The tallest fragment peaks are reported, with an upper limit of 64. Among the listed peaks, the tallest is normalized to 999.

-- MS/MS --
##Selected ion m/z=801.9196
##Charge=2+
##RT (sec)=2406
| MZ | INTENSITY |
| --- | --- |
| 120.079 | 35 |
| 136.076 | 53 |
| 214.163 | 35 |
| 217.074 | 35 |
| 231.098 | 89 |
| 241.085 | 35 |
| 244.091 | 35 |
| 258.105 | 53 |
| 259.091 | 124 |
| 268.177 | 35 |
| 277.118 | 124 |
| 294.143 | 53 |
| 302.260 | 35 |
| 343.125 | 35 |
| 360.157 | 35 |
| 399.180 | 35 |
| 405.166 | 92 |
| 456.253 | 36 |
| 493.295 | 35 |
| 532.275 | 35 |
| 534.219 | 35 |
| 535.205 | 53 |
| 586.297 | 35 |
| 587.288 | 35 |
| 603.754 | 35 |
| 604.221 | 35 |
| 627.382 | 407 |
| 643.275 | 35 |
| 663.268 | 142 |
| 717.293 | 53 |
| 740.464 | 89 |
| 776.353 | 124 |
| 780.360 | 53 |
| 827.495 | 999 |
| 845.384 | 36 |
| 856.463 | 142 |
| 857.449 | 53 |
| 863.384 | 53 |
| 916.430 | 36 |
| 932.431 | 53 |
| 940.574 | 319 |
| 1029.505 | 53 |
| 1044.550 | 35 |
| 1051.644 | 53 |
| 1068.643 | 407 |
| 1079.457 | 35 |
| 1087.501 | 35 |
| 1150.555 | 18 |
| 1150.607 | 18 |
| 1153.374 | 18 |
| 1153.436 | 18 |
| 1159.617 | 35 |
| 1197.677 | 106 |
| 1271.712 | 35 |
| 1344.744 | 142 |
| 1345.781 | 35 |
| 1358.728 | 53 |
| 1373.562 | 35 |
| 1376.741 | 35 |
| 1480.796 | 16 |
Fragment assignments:
m/z 627.382: y_5
m/z 740.464: y_6
m/z 827.495: y_7
m/z 940.574: y_8
m/z 1068.643: y_9
m/z 1197.677: y_10
m/z 1344.744: y_11
m/z 259.091: b_2
m/z 535.205: b_4
m/z 663.268: b_5
m/z 776.353: b_6
m/z 863.384: b_7
m/z 241.085: b_2-H2O
m/z 845.384: b_7-H2O
m/z 231.098: a_2
m/z 277.118: internal EF
m/z 534.219: internal EFEQ
m/z 120.079: immonium F
Sequence: EEFEQISIPILER (firm, 99%)
Molecular formula: C72H115N17O24
Calculated monoisotopic mass: 1601.8301 Da
Error: -3.4 ppm
Intensity explained: 66%
Bonds covered: 7 of 12
Measured neutral mass: 1601.825 Da
Residues the ladder does not order: P9-R13

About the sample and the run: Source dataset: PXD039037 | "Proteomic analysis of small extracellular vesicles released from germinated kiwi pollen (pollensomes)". This sample is of Actinidia chinensis origin. Proteolysis was carried out with trypsin. Mass spectrometer: TripleTOF 6600.